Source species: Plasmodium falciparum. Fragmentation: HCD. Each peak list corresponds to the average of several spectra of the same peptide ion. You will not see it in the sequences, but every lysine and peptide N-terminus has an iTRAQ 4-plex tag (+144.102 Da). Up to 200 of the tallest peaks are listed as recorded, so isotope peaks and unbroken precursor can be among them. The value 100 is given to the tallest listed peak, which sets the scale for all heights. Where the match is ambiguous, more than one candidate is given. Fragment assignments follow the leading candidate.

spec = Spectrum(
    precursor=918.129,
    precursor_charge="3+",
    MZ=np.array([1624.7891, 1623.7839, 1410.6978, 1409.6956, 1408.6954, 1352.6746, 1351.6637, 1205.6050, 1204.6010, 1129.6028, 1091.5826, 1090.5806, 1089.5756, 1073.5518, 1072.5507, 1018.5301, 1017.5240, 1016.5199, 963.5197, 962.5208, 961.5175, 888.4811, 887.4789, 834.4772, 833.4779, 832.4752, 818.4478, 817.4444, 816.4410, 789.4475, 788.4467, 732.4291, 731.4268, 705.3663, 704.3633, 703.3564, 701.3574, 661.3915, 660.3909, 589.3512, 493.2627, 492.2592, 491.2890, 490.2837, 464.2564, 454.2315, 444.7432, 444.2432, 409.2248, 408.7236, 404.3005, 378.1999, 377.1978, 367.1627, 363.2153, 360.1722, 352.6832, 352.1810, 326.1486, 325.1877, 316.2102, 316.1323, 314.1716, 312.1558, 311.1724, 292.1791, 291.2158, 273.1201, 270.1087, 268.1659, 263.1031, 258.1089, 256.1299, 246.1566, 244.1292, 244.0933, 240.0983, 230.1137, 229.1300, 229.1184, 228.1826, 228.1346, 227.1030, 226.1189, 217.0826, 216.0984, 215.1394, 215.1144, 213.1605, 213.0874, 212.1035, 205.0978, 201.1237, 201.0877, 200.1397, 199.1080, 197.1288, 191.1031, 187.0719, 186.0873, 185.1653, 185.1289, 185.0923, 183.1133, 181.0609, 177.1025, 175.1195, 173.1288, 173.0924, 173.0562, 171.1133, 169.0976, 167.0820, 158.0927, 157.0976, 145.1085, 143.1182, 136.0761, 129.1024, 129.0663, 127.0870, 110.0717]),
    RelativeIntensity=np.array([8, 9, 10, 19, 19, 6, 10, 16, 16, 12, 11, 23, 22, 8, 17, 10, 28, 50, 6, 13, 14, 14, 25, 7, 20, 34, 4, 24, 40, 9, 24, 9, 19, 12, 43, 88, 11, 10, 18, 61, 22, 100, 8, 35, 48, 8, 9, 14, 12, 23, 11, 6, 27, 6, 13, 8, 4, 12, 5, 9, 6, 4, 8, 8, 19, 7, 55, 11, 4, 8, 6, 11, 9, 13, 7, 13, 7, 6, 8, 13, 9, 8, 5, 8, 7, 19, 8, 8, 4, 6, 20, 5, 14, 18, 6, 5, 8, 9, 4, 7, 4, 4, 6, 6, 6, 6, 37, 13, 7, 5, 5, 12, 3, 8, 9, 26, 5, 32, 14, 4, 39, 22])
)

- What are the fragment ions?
  y(1) +R 175.1195 | y(2) +A 246.1566 | y(3) +M 377.1978 | y(4) +I 490.2837 | y(5) +V 589.3512 | y(6) +A 660.3909 | y(7) +A 731.4268 | y(8) +T 832.4752 | y(9) +E 961.5175 | y(10) +Q 1089.5756 | y(11) +D 1204.6010 | y(12) +F 1351.6637 | y(13) +G 1408.6954 | y(15) +SQ 1623.7839 | b(1) +F 292.1791 | b(2) +A 363.2153 | b(3) +E 492.2592 | b(5) +PN 703.3564 | b(6) +I 816.4410 | b(7) +A 887.4789 | b(8) +E 1016.5199 | b(9) +I 1129.6028 | y(1)-17 158.0927 | y(2)-17 229.1300 | y(3)-17 360.1722 | y(10)-17 1072.5507 | a(6) 788.4467 | internal-AV-28 143.1182 | internal-AV 171.1133 | internal-TA 173.0924 | internal-IS-28 173.1288 | internal-GF-28 177.1025 | internal-IS-18 183.1133 | internal-IA 185.1289 | internal-VI-28 185.1653 | internal-QG 186.0873 | internal-EP-28 199.1080 | internal-NI-28 200.1397 | internal-AE 201.0877 | internal-IS 201.1237 | internal-GF 205.0978 | internal-PN 212.1035 | internal-VI 213.1605 | internal-SQ 216.0984 | internal-TAA-18 226.1189 | internal-EP 227.1030 | internal-NI 228.1346 | internal-QE-28 230.1137 | internal-QE-18 240.0983 | internal-DQ 244.0933 | internal-TAA 244.1292 | internal-QE 258.1089 | internal-FD 263.1031 | internal-SQG 273.1201 | internal-IAE 314.1716 | internal-PNI 325.1877 | internal-EPNI 454.2315 | cleaved tag 145.1085 | y(3) 13C 378.1999 | y(4) 13C 491.2890 | b(3) 13C 493.2627 | y(6) 13C 661.3915 | b(5) 13C 704.3633 | b(5) 13C2 705.3663 | y(7) 13C 732.4291 | a(6) 13C 789.4475 | b(6) 13C 817.4444 | b(6) 13C2 818.4478 | y(8) 13C 833.4779 | y(8) 13C2 834.4772 | b(7) 13C 888.4811 | y(9) 13C 962.5208 | y(9) 13C2 963.5197 | b(8) 13C 1017.5240 | b(8) 13C2 1018.5301 | y(10)-17 13C 1073.5518 | y(10) 13C 1090.5806 | y(10) 13C2 1091.5826 | y(11) 13C 1205.6050 | y(12) 13C 1352.6746 | y(13) 13C 1409.6956 | y(13) 13C2 1410.6978 | y(15) 13C 1624.7891

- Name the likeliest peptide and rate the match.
  FAEPNIAEISQGFDQETAAVIMAR
ID confidence: 99%
Also possible: none

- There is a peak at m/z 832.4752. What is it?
  That peak, m/z 832.4752, is y(8): the last 8 residues (TAAVIMAR), charge 1+.